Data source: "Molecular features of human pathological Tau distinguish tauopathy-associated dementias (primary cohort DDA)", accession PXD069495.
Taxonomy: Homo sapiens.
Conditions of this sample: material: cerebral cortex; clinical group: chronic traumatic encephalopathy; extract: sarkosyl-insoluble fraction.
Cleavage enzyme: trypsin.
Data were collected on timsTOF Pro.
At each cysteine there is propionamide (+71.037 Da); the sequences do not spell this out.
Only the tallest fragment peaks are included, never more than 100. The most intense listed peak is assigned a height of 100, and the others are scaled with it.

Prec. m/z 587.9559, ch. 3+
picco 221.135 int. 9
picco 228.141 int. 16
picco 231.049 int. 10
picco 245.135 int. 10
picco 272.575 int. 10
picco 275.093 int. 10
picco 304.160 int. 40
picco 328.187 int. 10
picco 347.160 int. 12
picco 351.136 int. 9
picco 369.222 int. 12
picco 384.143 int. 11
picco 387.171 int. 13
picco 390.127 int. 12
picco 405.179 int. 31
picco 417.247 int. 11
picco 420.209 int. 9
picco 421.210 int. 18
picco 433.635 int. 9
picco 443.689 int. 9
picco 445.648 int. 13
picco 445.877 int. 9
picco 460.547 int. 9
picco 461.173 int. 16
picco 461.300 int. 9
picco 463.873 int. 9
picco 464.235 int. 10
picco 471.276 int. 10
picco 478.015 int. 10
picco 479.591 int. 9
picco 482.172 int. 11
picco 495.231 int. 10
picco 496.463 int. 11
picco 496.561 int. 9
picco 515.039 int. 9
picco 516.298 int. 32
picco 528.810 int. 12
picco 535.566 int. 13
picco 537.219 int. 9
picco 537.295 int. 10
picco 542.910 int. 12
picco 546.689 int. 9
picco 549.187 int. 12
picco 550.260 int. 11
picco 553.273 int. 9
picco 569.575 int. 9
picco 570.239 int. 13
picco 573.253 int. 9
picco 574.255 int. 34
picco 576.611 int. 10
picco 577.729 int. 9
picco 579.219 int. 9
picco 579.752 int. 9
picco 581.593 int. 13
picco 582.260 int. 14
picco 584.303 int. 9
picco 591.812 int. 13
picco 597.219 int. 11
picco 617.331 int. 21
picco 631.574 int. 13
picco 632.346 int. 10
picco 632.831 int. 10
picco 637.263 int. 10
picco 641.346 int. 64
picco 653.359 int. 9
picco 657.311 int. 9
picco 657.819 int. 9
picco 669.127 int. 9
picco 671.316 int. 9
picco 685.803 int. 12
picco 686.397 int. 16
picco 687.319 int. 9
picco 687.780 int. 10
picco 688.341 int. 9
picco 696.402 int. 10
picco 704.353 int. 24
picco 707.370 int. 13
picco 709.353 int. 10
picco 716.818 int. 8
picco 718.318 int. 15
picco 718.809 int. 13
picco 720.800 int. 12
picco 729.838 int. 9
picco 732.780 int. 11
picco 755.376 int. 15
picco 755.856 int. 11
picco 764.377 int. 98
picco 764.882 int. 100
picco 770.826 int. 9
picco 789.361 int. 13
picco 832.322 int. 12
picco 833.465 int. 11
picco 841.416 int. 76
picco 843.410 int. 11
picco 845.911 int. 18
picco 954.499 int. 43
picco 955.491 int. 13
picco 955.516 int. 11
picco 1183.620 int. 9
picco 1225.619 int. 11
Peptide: AYN[Deamidated]MVDIIHSVVDER - 0.98
Modifications: deamidation on N3; Theoretical neutral mass: 1760.8403 Da; Precursor error: +3.1 ppm; Matched intensity: 39%; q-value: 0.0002; From protein: Propionyl-CoA carboxylase beta chain, mitochondrial (PCCB, P05166); Organism: Homo sapiens; Neutral mass: 1760.846 Da; Stretches of unproven order: N3-M4, D6-I7, V11-D13, E14-R15
What each peak is: 304.160: y2; 617.331: y5; 704.353: y6; 841.416: y7; 421.210: y7(2+); 954.499: y8; 591.812: y10(2+); 641.346: y11(2+); 764.377: y13(2+); 845.911: y14(2+); 729.838: b13(2+); 687.319: y6-NH3; 632.346: y11-H2O(2+); 632.831: y11-NH3(2+); 755.376: y13-H2O(2+); 755.856: y13-NH3(2+); 328.187: internal VDI; 461.173: internal N[Deamidated]MVD; 764.882: y13(2+) isotope